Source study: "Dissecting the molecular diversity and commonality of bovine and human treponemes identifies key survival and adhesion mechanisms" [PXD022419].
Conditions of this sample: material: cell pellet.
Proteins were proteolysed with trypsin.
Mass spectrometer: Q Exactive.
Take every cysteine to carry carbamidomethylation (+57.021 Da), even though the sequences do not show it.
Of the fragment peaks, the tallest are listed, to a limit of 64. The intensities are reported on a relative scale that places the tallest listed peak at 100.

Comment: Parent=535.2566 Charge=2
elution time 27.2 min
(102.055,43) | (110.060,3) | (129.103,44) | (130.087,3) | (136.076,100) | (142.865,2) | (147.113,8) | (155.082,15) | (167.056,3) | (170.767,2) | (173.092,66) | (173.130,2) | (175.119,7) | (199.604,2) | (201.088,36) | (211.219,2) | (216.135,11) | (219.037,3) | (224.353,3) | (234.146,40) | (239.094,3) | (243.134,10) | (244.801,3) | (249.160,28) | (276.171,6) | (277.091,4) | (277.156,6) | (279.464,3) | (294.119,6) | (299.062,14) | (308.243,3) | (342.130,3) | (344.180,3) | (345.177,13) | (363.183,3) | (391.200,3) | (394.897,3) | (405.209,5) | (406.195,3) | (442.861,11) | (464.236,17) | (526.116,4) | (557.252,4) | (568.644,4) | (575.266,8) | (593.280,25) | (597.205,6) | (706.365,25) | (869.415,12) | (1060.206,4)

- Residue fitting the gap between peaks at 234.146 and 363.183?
  The observed gap, 129.037, agrees with the residue mass of glutamate (E), 129.043.

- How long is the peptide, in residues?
  Length: 9 residues.

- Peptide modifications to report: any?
  No modification to report.

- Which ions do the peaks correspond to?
  147.113 y1 +K; 234.146 y2 +S; 363.183 y3 +E; 464.236 y4 +T; 593.280 y5 +E; 706.365 y6 +L; 201.088 b2 +AE; 129.103 y1-H2O; 130.087 y1-NH3; 216.135 y2-H2O; 345.177 y3-H2O; 575.266 y5-H2O; 173.092 a2; 243.134 internal LE; 249.160 internal YL-CO; 277.156 internal YL; 344.180 internal LET; 406.195 internal EYL; 102.055 immonium E; 136.076 immonium Y

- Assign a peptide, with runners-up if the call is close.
  AEYLETESK 99%

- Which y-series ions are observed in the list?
  y1, y2, y3, y4, y5 and y6.

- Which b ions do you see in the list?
  b2.